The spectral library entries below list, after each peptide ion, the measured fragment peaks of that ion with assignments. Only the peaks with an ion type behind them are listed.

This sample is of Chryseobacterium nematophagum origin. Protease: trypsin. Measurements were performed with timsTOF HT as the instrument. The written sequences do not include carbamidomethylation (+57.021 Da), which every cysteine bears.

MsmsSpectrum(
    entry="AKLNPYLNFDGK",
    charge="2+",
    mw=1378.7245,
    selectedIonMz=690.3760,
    peak_list={
    295.21: (12, "b3-18"),
    410.24: (16, "b4-17"),
    427.27: (18, "b4"),
    477.24: (10, "y8^2"),
    580.28: (12, "y5"),
    654.85: (25, "y11^2"),
    693.35: (13, "y6"),
    750.35: (13, "int(PYLNFD)"),
    856.44: (40, "y7"),
    953.48: (100, "y8"),
    1067.52: (44, "y9"),
    1180.60: (31, "y10")
}
)
Certainty: 0.99

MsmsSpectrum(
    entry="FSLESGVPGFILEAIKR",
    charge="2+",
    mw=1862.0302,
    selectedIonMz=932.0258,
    peak_list={
    330.17: (4, "b3-18"),
    477.23: (7, "b4"),
    487.33: (3, "y4"),
    572.35: (8, "y10^2"),
    593.29: (2, "a6"),
    603.28: (4, "b6-18"),
    621.29: (6, "b6"),
    692.36: (15, "a7"),
    693.91: (2, "y13^2"),
    702.35: (14, "b7-18"),
    720.36: (16, "b7"),
    729.46: (5, "y6"),
    758.43: (2, "y14^2"),
    814.98: (2, "y15^2"),
    842.55: (3, "y7"),
    989.62: (3, "y8"),
    1143.69: (79, "y10"),
    1242.77: (3, "y11"),
    1386.81: (7, "y13"),
    1863.04: (100, "parent")
}
)
Certainty: 0.99

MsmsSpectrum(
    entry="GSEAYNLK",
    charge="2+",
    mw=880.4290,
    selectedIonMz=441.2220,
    peak_list={
    256.09: (8, "b3-18"),
    260.19: (8, "y2"),
    357.22: (10, "y3-17"),
    374.24: (10, "y3"),
    537.30: (55, "y4"),
    608.34: (100, "y5"),
    719.38: (11, "y6-18"),
    737.39: (31, "y6")
}
)
Certainty: 0.99

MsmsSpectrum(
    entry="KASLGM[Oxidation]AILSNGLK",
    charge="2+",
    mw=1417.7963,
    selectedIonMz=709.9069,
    peak_list={
    400.26: (2, "b4"),
    518.29: (5, "y5"),
    611.36: (1, "b7-64"),
    631.38: (6, "y6"),
    700.90: (2, "parent-18^2"),
    701.40: (5, "parent-17^2"),
    744.46: (3, "y7"),
    788.44: (4, "b8"),
    815.50: (2, "y8"),
    837.52: (1, "b9-64"),
    901.51: (1, "b9"),
    924.56: (1, "b10-64"),
    955.56: (3, "y10-64"),
    962.54: (1, "y9"),
    1019.56: (3, "y10"),
    1068.64: (1, "y11-64"),
    1132.63: (2, "y11"),
    1159.62: (4, "b12"),
    1219.68: (2, "y12"),
    1290.71: (1, "y13"),
    1418.80: (100, "parent")
}
)
Certainty: 0.99